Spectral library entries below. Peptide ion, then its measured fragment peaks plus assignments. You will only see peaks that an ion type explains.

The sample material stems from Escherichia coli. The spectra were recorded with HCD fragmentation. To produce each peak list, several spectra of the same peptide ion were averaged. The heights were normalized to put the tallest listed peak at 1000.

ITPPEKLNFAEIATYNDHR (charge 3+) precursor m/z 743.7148
mass=171.113;height=109 int TP-CO
mass=173.093;height=71 int AT
mass=175.120;height=314 y(1)
mass=185.129;height=109 int IA
mass=187.145;height=565 a(2)
mass=197.129;height=81 b(2)-H2O
mass=199.109;height=71 int TP
mass=201.088;height=73 int AE
mass=215.140;height=435 b(2)
mass=227.103;height=54 int PE
mass=348.157;height=145 int FAE
mass=352.660;height=71 y(5)²⁺
mass=403.184;height=133 y(6)²⁺
mass=438.703;height=132 y(7)²⁺
mass=449.247;height=83 int IATY
mass=452.253;height=124 int PPEK
mass=495.247;height=99 y(8)²⁺
mass=541.248;height=222 y(4)
mass=556.314;height=150 b(10)²⁺
mass=672.340;height=397 y(17)³⁺
mass=679.380;height=96 int PPEKLN
mass=704.312;height=391 y(5)
mass=805.361;height=841 y(6)
mass=858.385;height=97 y(7)-H2O
mass=876.397;height=1000 y(7)
mass=950.475;height=59 b(17)-H2O²⁺
mass=950.972;height=79 b(17)-NH3²⁺
mass=959.482;height=265 b(17)²⁺
mass=989.484;height=340 y(8)
mass=998.999;height=94 y(17)-H2O²⁺
mass=999.498;height=171 y(17)-NH3²⁺
mass=1008.007;height=795 y(17)²⁺
mass=1118.525;height=253 y(9)
mass=1189.566;height=134 y(10)
mass=1450.679;height=84 y(12)
Reliability: secure

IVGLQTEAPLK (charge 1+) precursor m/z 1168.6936
mass=84.045;height=22 Imm-E-H2O
mass=84.081;height=70 Imm-K-NH3
mass=86.097;height=185 Imm-L/I
mass=101.071;height=131 Imm-Q
mass=129.103;height=171 y(1)-H2O
mass=143.119;height=27 int GL-CO
mass=147.113;height=212 y(1)
mass=169.097;height=44 int AP
mass=171.113;height=139 int GL
mass=183.150;height=121 int PL-CO
mass=185.165;height=108 a(2)
mass=201.088;height=34 int EA
mass=211.145;height=157 int PL
mass=212.103;height=23 int QT-H2O
mass=213.087;height=26 int TE-H2O
mass=213.160;height=142 b(2)
mass=230.115;height=92 int QT
mass=231.096;height=23 int TE
mass=242.150;height=75 int LQ
mass=260.198;height=43 y(2)
mass=270.181;height=393 b(3)
mass=282.181;height=36 int APL
mass=299.171;height=168 int GLQ
mass=302.136;height=101 int TEA
mass=339.241;height=78 y(3)-H2O
mass=341.148;height=30 int QTE-H2O
mass=355.269;height=186 a(4)
mass=357.249;height=1000 y(3)
mass=359.157;height=81 int QTE
mass=383.267;height=123 b(4)
mass=398.240;height=177 int VGLQ
mass=400.221;height=35 int GLQT
mass=410.279;height=77 y(4)-H2O
mass=428.286;height=979 y(4)
mass=430.195;height=102 int QTEA
mass=472.240;height=25 int LQTE
mass=483.329;height=37 a(5)
mass=511.328;height=158 b(5)
mass=539.319;height=32 y(5)-H2O
mass=557.329;height=264 y(5)
mass=594.364;height=44 b(6)-H2O
mass=595.349;height=30 b(6)-NH3
mass=612.377;height=32 b(6)
mass=640.365;height=27 y(6)-H2O
mass=658.376;height=299 y(6)
mass=723.399;height=154 b(7)-H2O
mass=724.390;height=22 b(7)-NH3
mass=741.414;height=159 b(7)
mass=769.410;height=97 y(7)-NH3
mass=784.453;height=36 a(8)
mass=786.432;height=205 y(7)
mass=794.442;height=221 b(8)-H2O
mass=795.432;height=42 b(8)-NH3
mass=812.451;height=319 b(8)
mass=899.517;height=32 y(8)
mass=956.544;height=225 y(9)
mass=1055.608;height=88 y(10)
mass=1150.670;height=148 p-H2O
Reliability: secure

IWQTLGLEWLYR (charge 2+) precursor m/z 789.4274
mass=136.076;height=503 Imm-Y
mass=159.092;height=340 Imm-W
mass=175.120;height=267 y(1)
mass=272.176;height=330 a(2)
mass=300.171;height=404 b(2)
mass=338.184;height=174 y(2)
mass=428.223;height=156 b(3)
mass=511.264;height=166 b(4)-H2O
mass=630.843;height=177 y(10)-H2O²⁺
mass=637.346;height=239 y(4)
mass=766.386;height=228 y(5)
mass=879.471;height=172 y(6)
mass=936.497;height=1000 y(7)
mass=1049.577;height=389 y(8)
mass=1150.624;height=692 y(9)
mass=1261.665;height=195 y(10)-NH3
mass=1278.687;height=606 y(10)
Reliability: secure